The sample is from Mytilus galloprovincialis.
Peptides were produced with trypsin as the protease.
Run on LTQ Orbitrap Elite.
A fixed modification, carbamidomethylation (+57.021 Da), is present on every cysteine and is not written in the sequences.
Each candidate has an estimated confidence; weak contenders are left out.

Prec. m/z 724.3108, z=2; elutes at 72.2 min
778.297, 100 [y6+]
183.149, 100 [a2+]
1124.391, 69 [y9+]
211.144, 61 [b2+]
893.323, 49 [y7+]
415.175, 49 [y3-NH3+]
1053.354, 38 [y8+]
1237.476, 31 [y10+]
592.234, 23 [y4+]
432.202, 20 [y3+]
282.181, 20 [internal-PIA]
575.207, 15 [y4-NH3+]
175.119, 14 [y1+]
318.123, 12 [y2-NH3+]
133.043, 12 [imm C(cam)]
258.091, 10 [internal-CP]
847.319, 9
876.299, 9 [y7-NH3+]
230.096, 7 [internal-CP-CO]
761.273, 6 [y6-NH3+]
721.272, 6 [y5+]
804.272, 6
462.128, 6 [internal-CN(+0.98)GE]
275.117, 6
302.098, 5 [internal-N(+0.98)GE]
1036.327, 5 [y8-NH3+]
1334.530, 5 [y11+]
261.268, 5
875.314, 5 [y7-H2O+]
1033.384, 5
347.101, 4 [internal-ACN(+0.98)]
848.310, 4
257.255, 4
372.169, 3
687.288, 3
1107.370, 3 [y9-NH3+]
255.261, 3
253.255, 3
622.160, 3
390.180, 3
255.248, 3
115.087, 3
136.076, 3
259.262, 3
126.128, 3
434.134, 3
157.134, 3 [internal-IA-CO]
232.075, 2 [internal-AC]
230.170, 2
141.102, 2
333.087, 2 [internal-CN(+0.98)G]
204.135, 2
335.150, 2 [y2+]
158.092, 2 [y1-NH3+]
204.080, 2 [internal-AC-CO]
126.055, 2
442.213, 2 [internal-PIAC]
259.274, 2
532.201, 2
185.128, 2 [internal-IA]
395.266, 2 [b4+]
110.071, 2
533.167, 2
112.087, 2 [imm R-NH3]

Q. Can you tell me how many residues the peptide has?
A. Number of residues: 12.

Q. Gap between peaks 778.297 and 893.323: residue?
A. The step is 115.026; asparagine (N) with deamidation has residue mass 115.027 and matches it.

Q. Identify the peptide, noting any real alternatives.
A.
1. IPIACN(+0.98)GECPCR (prob. 0.99)

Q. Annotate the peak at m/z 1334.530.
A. Ion y11+ is the peak at m/z 1334.530: the last 11 residues (PIACNGECPCR), charge 1+.